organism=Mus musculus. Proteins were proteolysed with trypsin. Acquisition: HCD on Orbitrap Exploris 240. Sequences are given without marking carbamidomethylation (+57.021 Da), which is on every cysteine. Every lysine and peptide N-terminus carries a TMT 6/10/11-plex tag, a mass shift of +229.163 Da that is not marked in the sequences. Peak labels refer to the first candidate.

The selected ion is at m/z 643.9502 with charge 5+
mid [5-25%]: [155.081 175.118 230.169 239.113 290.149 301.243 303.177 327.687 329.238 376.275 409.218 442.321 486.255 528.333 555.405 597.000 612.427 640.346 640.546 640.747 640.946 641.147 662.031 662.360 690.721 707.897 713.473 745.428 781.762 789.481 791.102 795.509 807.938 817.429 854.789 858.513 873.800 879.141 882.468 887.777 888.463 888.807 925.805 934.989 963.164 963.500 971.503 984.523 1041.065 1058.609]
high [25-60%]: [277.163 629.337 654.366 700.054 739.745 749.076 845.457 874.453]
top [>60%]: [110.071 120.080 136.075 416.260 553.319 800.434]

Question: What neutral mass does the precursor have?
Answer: 3214.715 Da = 5 × (m/z − 1.00728).

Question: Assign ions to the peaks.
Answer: 175.118 y(1), 303.177 y(2), 416.260 y(3), 553.319 y(4), 277.163 y(4)++, 654.366 y(5), 327.687 y(5)++, 817.429 y(6), 409.218 y(6)++, 874.453 y(7), 971.503 y(8), 486.255 y(8)++, 887.777 y(23)+++, 963.164 y(25)+++, 329.238 b(1), 442.321 b(2), 555.405 b(3), 612.427 b(4), 713.473 b(5), 1058.609 b(8), 707.897 b(11)++, 807.938 b(13)++, 629.337 b(15)+++, 662.360 b(16)+++, 700.054 b(17)+++, 749.076 b(18)+++, 800.434 b(20)+++, 854.789 b(21)+++, 888.463 b(22)+++, 934.989 b(15)-NH3++, 984.523 b(16)-NH3++, 1041.065 b(17)-NH3++, 301.243 a(1), 640.346 precursor-H2O^5, 640.546 precursor-NH3^5, 155.081 int(PG), 239.113 int(TH), 110.071 imm H, 120.080 imm F, 136.075 imm Y, 230.169 intact tag, 640.747 precursor-NH3^5 isotope, 640.946 precursor-NH3^5 2nd isotope, 641.147 precursor-NH3^5 3rd isotope, 963.500 y(25)+++ isotope

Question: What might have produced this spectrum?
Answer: VLIGTMVDRAEAERDVLFPGYTHLQR 0.99

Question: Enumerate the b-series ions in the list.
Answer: b1, b2, b3, b4, b5, b8, b11, b13, b15, b16, b17, b18, b20, b21 and b22.

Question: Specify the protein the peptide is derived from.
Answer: Argininosuccinate lyase (Asl, Q91YI0), residues 138 to 163.

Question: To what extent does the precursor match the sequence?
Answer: The m/z should be 643.9498 in theory, so the error is +0.7 ppm.